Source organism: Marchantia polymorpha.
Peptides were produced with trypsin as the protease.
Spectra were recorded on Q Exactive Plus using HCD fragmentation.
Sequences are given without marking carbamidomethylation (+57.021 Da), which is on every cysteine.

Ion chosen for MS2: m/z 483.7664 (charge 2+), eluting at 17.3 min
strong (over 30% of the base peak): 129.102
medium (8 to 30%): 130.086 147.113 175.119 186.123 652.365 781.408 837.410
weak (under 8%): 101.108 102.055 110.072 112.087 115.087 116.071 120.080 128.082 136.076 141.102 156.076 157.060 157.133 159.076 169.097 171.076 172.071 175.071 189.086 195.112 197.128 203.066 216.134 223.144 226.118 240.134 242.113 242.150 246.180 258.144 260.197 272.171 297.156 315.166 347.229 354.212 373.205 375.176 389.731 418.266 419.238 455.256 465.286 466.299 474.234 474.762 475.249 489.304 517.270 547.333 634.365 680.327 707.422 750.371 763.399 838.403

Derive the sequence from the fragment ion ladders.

With m/z 483.7664 and charge 2+, the precursor has a neutral mass of 965.518 Da.

y ladder, starting at 19.018 for water plus a proton, read from the C-terminus:
y1 147.113: +128.095 = K
y2 260.197: +113.084 = L/I
y3 347.229: +87.032 = S
y4 418.266: +71.037 = A
y5 489.304: +71.038 = A
y6 652.365: +163.061 = Y
y7 781.408: +129.043 = E
Spacing between the final y ion and MH+: 185.12 = a gap consistent with G + K

b ions: N-terminus first, starting mass one proton (1.007):
b2 186.123: +185.116 = a gap consistent with G + K
b3 315.166: +129.043 = E

Sequence with mass gaps: [gap 185.116]EYAASLK. L = Leu or Ile.

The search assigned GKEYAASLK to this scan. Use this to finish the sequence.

Gap 185.116 -> GK (185.116)
Total: 965.518 Da calculated, 965.518 Da from the precursor.

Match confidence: very high
Assignments:
mz,ion
101.108,imm. K
102.055,imm. E
129.102,y1-H2O+
130.086,y1-NH3+
136.076,imm. Y
147.113,y1+
169.097,b2-NH3+
186.123,b2+
260.197,y2+
297.156,b3-H2O+
315.166,b3+
347.229,y3+
418.266,y4+
455.256,y8++
474.762,parent-H2O++
475.249,parent-NH3++
489.304,y5+
652.365,y6+
763.399,y7-H2O+
781.408,y7+